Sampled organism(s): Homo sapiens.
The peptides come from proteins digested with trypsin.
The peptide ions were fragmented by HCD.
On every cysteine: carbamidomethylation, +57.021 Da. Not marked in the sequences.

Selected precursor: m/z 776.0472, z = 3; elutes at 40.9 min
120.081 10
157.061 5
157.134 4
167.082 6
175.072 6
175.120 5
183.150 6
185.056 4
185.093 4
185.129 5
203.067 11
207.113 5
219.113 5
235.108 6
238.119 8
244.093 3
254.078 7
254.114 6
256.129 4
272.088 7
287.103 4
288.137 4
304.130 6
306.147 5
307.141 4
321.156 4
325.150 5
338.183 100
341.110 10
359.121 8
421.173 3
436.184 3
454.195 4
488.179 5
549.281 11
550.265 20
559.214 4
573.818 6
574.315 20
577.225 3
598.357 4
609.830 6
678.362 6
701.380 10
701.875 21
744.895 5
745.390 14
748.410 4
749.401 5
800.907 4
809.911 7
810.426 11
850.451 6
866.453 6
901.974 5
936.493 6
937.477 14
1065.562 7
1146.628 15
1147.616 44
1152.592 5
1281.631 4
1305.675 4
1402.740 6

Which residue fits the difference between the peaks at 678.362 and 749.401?
Between the peaks lies a gap of 71.039, matching alanine (A), for which the residue mass is 71.037.

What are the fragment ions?
175.120 → y1 +R
338.183 → y2 +Y
550.265 → y4 +PN(+0.98)
678.362 → y5 +K
749.401 → y6 +A
850.451 → y7 +T
937.477 → y8 +S
1147.616 → y10 +PI
574.315 → y10^2+
609.830 → y11^2+ +A
1305.675 → y12 +S
1402.740 → y13 +P
701.875 → y13^2+
745.390 → y14^2+ +S
809.911 → y15^2+ +E
866.453 → y16^2+ +L
901.974 → y17^2+ +A
203.067 → b2 +DS
321.156 → y2-NH3
436.184 → y3-NH3
800.907 → y15-H2O^2+
185.056 → b2-H2O
272.088 → b3-H2O
359.121 → b4-H2O
577.225 → b6-H2O
175.072 → a2
157.134 → AL-CO internal
167.082 → SP-H2O internal
185.093 → SP internal
185.129 → AL internal
207.113 → SF-CO internal
219.113 → FA internal
235.108 → SF internal
238.119 → PSA-H2O internal
256.129 → PSA internal
288.137 → SFA-H2O internal
306.147 → SFA internal
598.357 → PISTAK internal
120.081 → immonium F

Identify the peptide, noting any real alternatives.
DSSSFALESPSAPISTAKPN(+0.98)YR
Certainty: 0.99

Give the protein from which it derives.
Pro-interleukin-16 (IL16, Q14005), residues 330 to 351.

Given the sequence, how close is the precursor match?
The m/z calculates to 776.0448, so the error is +3.1 ppm.

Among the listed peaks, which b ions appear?
b2.

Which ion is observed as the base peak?
Ion: y2. m/z: 338.183. Corresponds to the last 2 residues (YR), charge 1+.